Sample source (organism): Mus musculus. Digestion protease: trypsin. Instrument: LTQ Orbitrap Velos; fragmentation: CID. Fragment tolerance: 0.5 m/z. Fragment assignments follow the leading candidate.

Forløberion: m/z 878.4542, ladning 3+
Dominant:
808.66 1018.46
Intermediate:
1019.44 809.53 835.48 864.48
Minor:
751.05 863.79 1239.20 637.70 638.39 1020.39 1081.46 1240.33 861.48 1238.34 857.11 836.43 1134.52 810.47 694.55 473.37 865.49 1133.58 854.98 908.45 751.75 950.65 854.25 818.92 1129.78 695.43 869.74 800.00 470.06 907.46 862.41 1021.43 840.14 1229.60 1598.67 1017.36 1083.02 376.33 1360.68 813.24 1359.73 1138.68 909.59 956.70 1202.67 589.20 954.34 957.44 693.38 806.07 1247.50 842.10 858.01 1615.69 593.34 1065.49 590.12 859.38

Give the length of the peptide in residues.
Its length is 15 residues.

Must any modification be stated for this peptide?
Yes, the peptide is modified: a TMT 6/10/11-plex tag on the N-terminus, N-ethylmaleimide on C4, a TMT 6/10/11-plex tag on K5, N-ethylmaleimide on C11 and a TMT 6/10/11-plex tag on K15.

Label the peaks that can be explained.
376.33,y1
1018.46,y6
1133.58,y7
1359.73,y9
473.37,b2
637.70,b6++
694.55,b7++
751.05,b8++
808.66,b9++
857.11,b10++
1229.60,y8-NH3
1019.44,y6 13C
1360.68,y9 13C

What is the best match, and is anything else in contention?
[+229.1629]-QDTC[+125.0477]K[+229.1629]DLIDPC[+125.0477]TSEK[+229.1629] [almost certain]

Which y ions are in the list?
y1, y6, y7 and y9.

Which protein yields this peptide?
Dystonin (Dst, Q91ZU6), residues 1701 to 1715.

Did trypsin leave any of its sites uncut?
1 missed: after K5.